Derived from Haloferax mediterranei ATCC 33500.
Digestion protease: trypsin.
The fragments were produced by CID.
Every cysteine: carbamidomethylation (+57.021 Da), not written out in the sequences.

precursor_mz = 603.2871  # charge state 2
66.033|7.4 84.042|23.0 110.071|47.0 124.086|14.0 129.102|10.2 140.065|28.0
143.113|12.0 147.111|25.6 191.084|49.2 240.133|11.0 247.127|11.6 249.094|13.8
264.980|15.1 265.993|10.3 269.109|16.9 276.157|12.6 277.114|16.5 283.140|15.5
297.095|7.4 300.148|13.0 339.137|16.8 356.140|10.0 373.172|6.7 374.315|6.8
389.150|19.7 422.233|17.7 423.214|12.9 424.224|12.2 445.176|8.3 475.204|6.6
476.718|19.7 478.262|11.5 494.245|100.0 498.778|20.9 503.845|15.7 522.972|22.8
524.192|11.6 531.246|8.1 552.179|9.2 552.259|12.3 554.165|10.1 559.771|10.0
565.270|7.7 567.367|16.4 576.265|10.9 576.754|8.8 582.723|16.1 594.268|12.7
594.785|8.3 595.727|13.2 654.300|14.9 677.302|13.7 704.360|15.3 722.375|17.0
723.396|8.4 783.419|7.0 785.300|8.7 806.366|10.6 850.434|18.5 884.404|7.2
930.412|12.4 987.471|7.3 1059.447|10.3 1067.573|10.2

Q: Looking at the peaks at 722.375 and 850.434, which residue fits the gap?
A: It works out to 128.059, which fits glutamine (Q) (residue mass 128.059).

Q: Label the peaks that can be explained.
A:
* 147.111 = y(1) +K
* 276.157 = y(2) +Q[Deamidated]
* 552.259 = y(4) +EF
* 722.375 = y(6) +GI
* 850.434 = y(7) +Q
* 987.471 = y(8) +H
* 494.245 = y(8)++
* 559.771 = y(9)++ +M
* 356.140 = b(3) +SMH
* 654.300 = b(6) +QGI
* 930.412 = b(8) +EF
* 1059.447 = b(9) +Q[Deamidated]
* 129.102 = y(1)-H2O
* 704.360 = y(6)-H2O
* 524.192 = b(5)-NH3
* 191.084 = a(2)
* 594.268 = prec-H2O++
* 110.071 = immonium H

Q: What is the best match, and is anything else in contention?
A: SMHQGIEFQ[Deamidated]K
Assignment confidence: 0.99

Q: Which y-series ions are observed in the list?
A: y1, y2, y4, y6, y7, y8 and y9.

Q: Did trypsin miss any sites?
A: It has none.